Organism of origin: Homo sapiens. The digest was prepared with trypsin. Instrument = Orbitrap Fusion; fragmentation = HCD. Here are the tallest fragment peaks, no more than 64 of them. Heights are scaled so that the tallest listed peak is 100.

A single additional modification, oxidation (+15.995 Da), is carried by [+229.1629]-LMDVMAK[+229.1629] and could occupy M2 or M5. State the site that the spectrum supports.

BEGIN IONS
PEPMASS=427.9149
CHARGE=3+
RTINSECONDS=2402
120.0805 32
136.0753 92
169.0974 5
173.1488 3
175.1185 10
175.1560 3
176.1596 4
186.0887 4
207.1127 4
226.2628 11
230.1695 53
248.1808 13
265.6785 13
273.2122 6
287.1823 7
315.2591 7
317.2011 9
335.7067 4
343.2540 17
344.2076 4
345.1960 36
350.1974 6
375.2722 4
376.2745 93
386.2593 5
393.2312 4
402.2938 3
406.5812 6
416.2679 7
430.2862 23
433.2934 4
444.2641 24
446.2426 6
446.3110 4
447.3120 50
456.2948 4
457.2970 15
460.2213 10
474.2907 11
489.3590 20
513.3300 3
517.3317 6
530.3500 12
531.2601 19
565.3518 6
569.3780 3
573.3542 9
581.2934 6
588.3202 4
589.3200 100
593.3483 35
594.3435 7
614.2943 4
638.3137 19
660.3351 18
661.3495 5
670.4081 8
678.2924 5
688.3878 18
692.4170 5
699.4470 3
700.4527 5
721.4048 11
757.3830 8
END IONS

The modified residue is M5: [+229.1629]-LMDVM[+15.9949]AK[+229.1629]. Placement on M5 fits b2 at 474.2907, b3 at 589.3200 and b4 at 688.3878; placement on M2 does not.

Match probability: 99%
Assignments: cleaved tag at 230.17 | a1 at 315.26 | b1 at 343.25 | y1 at 376.27 | p-CH4SO^3+ at 406.58 | y2-NH3 at 430.29 | y2 at 447.31 | b2 at 474.29 | y3-CH4SO at 530.35 | b3 at 589.32 | y3 at 594.34 | b4 at 688.39